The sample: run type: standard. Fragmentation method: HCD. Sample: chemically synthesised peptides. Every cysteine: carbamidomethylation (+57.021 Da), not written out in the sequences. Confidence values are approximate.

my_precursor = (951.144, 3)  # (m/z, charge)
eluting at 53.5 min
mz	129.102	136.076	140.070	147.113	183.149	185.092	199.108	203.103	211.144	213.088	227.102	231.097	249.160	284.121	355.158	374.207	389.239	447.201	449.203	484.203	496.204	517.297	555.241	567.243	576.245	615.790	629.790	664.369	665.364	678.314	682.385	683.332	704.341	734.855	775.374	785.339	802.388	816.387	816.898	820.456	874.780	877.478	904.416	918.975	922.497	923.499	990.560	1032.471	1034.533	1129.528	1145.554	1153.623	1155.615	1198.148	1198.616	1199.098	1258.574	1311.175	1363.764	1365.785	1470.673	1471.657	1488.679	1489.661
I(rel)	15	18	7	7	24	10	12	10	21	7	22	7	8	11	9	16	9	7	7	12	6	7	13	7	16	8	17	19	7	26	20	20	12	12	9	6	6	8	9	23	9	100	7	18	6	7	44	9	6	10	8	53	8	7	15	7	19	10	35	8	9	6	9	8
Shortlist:
* ETPEGAEAKPWYEPIYLGGVFQLEK (confidence 0.90)
Mods: none | Formula: C134H195N29O40 | Cleavages seen: 11 of 24
Assignments: 129.102 (y_1-H2O), 136.076 (immonium Y), 147.113 (y_1), 183.149 (internal PI-CO), 199.108 (internal TP), 203.103 (a_2), 211.144 (internal PI), 213.088 (b_2-H2O), 227.102 (internal PE), 231.097 (b_2), 355.158 (internal PEGA), 374.207 (internal PIY), 389.239 (y_3), 447.201 (internal PWY), 484.203 (internal PEGAE), 496.204 (b_5-H2O), 517.297 (y_4), 555.241 (internal PEGAEA), 567.243 (b_6-H2O), 576.245 (internal PWYE), 664.369 (y_5), 682.385 (y_12²⁺), 785.339 (b_8), 820.456 (y_7), 877.478 (y_8), 990.560 (y_9), 1153.623 (y_10), 1311.175 (y_23²⁺), 1363.764 (y_12)